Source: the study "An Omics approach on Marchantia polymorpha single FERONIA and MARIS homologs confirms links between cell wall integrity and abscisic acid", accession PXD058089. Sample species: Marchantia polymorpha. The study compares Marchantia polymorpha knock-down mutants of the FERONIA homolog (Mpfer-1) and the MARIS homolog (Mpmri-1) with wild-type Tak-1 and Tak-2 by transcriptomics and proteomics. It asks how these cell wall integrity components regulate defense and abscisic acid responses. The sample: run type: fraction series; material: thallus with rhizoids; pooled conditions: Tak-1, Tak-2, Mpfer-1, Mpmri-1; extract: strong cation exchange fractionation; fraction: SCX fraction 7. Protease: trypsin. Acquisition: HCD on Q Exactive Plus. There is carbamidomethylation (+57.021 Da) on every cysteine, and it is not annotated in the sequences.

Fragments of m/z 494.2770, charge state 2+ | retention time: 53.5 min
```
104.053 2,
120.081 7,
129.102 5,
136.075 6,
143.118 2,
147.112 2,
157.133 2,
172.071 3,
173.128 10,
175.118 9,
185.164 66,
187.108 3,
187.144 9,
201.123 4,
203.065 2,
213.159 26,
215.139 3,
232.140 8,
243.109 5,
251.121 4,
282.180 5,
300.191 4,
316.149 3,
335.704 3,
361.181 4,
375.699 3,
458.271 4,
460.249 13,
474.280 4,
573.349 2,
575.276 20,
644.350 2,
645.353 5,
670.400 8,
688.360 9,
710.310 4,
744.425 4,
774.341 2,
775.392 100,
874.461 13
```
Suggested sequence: IVSLDVEGR
P(correct): 99%
PTMs: none
Monoisotopic mass: 986.5397 Da
Precursor mass error: -0.2 ppm
Explained intensity: 76%
Cleavages seen: 8 of 8
Protein: Bet v I/Major latex protein domain-containing protein (AXG93_4776s1190, A0A176VUB5)
Location: 70-78
Taxon: Marchantia polymorpha
Observed mass: 986.539 Da
Marked peaks: 173.128 (int SL-CO), 175.118 (y1), 185.164 (a2), 187.108 (int VS), 201.123 (int SL), 213.159 (b2), 232.140 (y2), 282.180 (b3-H2O), 300.191 (b3), 316.149 (int SLD), 361.181 (y3), 460.249 (y4), 575.276 (y5), 688.360 (y6), 775.392 (y7), 874.461 (y8)